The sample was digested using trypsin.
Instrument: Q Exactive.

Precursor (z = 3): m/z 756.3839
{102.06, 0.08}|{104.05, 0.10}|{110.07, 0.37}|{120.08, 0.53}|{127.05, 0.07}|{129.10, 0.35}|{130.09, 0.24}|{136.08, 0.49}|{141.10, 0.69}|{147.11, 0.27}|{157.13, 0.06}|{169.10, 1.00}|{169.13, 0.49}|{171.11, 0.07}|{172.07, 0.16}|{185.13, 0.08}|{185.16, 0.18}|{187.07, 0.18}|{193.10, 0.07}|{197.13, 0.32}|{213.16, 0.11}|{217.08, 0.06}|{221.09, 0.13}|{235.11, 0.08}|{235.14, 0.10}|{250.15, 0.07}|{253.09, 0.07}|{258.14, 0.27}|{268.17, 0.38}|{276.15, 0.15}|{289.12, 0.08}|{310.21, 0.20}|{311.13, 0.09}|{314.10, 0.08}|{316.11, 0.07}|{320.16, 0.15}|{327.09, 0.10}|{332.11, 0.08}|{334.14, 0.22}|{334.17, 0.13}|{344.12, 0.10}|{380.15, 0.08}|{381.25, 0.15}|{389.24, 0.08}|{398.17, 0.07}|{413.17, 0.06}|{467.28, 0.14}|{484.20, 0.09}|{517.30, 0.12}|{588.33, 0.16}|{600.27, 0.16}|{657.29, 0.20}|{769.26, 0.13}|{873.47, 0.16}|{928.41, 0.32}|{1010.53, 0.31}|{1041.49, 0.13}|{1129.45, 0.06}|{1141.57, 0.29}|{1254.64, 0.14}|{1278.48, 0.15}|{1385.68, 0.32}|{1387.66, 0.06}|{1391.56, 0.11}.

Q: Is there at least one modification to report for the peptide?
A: No, none.

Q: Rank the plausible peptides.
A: APVLADESVMLMHDAVAGALEK
Certainty: 0.99
Next best: none

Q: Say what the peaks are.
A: {"102.06": "imm E", "104.05": "imm M", "110.07": "imm H", "129.10": "y1-H2O", "130.09": "y1-NH3", "141.10": "a2", "147.11": "y1", "157.13": "int LA-CO", "169.10": "b2", "169.13": "int PV-CO", "171.11": "int AV", "185.13": "int LA", "185.16": "int VL-CO", "187.07": "int AD", "197.13": "int PV", "213.16": "int VL", "217.08": "int ES", "250.15": "b3-H2O", "253.09": "int HD", "258.14": "y2-H2O", "268.17": "b3", "276.15": "y2", "310.21": "int PVL", "314.10": "int DES-H2O", "316.11": "int ADE", "332.11": "int DES", "381.25": "b4", "389.24": "y3", "517.30": "y5", "588.33": "y6", "873.47": "y9", "1010.53": "y10", "1141.57": "y11", "1385.68": "y13"}

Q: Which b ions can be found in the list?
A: b2, b3 and b4.

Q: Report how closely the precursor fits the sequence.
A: The expected m/z is 756.3852, making the error -1.7 ppm.

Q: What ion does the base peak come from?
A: The identity of the m/z 169.10 peak is b2: the first 2 residues (AP), charge 1+.

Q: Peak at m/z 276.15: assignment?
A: m/z 276.15 represents y2, namely the last 2 residues (EK), charge 1+.